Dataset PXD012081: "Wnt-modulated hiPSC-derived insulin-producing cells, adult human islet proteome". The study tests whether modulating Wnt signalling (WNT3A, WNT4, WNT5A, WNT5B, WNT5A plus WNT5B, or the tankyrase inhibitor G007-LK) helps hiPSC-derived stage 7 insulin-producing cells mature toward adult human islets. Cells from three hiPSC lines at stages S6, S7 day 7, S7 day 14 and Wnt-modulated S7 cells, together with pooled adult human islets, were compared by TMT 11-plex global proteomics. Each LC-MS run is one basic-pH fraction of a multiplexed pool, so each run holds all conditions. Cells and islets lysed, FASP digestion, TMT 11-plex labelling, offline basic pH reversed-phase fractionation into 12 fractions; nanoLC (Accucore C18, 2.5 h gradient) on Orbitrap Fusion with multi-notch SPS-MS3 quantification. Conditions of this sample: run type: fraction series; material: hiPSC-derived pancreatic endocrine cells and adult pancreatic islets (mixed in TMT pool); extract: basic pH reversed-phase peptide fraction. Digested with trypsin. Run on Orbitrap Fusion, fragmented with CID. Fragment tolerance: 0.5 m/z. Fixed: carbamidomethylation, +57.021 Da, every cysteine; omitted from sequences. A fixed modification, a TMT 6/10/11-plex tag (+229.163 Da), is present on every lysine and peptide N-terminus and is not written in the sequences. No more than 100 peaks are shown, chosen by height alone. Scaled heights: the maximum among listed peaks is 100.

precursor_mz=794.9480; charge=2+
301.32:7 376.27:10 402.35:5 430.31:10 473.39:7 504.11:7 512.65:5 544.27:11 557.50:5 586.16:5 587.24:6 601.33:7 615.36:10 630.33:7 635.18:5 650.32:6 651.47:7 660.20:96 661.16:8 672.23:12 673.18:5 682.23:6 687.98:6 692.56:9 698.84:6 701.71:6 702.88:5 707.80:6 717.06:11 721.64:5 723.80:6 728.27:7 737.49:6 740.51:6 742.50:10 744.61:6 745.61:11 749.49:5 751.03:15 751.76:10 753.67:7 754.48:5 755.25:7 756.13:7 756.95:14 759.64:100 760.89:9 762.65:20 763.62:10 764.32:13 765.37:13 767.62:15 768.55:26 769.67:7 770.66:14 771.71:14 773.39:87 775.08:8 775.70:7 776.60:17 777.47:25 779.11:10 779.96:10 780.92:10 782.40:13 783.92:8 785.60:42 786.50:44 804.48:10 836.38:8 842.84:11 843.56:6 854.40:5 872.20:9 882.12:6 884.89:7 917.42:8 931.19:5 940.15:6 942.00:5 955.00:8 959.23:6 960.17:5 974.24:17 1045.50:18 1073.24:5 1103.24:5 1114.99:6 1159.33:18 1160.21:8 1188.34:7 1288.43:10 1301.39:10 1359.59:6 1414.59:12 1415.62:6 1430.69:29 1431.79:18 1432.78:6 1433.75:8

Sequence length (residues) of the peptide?
The peptide is 14 residues long.

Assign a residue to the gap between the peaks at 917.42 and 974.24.
The peaks are 56.82 apart, matching glycine (G) with residue mass 57.02.

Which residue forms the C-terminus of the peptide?
Arginine (R)

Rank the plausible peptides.
AENAGLSSTAGLLR [firm]

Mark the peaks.
b2 at 430.31; b3 at 544.27; a4 at 587.24; b4 at 615.36; y6 at 630.33; b5 at 672.23; b5 M+1 at 673.18; parent-H2O++ at 785.60; y8 at 804.48; b7-H2O at 854.40; b7 at 872.20; y9 at 917.42; y10 at 974.24; y11 at 1045.50; y12 at 1159.33; y12 M+1 at 1160.21; y13 at 1288.43; b12 at 1301.39; b13 at 1414.59; b13 M+1 at 1415.62

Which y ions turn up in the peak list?
y6, y8, y9, y10, y11, y12 and y13.

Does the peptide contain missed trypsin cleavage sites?
Count: 0.

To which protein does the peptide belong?
Transcription factor JunB (JUNB, P17275), residues 305 to 318.

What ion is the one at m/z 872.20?
The m/z 872.20 peak is b7, meaning the first 7 residues (AENAGLS), charge 1+.